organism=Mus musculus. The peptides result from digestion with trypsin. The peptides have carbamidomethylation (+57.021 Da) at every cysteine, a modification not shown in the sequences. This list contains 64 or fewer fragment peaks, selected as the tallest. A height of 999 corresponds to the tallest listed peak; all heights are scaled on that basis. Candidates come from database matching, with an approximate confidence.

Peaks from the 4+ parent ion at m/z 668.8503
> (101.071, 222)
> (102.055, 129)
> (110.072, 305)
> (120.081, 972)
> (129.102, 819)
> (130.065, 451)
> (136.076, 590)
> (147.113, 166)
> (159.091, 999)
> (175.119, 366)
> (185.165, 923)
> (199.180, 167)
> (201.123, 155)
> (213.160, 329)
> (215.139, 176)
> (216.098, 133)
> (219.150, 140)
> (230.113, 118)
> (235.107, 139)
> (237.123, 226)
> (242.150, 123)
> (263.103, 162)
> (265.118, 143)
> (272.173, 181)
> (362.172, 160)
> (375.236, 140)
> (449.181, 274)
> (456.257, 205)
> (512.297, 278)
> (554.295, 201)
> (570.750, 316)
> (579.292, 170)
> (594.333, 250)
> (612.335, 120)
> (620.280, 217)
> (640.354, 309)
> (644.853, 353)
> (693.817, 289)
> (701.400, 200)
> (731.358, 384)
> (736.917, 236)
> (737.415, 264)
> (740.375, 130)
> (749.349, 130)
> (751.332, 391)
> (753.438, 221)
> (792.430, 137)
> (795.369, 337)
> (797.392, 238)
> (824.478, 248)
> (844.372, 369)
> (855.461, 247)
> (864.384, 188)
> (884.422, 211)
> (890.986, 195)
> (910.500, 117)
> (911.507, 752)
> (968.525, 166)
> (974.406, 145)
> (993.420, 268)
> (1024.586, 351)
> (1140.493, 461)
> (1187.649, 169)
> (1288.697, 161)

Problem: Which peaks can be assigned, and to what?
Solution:
175.119 → y1
375.236 → y3
512.297 → y4
640.354 → y5
753.438 → y6
824.478 → y7
911.507 → y8
456.257 → y8 2+
1024.586 → y9
1187.649 → y10
594.333 → y10 2+
1288.697 → y11
644.853 → y11 2+
701.400 → y12 2+
736.917 → y13 2+
554.295 → b5
740.375 → b6
797.392 → b7
884.422 → b8
792.430 → y14-NH3 2+
362.172 → b6-NH3 2+
101.071 → immonium Q
110.072 → immonium H
136.076 → immonium Y
159.091 → immonium W
737.415 → y13 2+ iso1

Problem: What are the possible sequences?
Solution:
1. KPDVNWGSSTQALTYLSALQHSIR (confident)

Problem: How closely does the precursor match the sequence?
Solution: Computed m/z 668.8502, giving +0.1 ppm error.

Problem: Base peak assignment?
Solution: The ion at m/z 159.091 is immonium W, corresponding to the immonium ion of tryptophan.

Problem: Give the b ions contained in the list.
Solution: b5, b6, b7 and b8.

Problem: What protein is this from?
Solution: Solute carrier family 12 member 2 (Slc12a2, P55012), residues 746 to 769.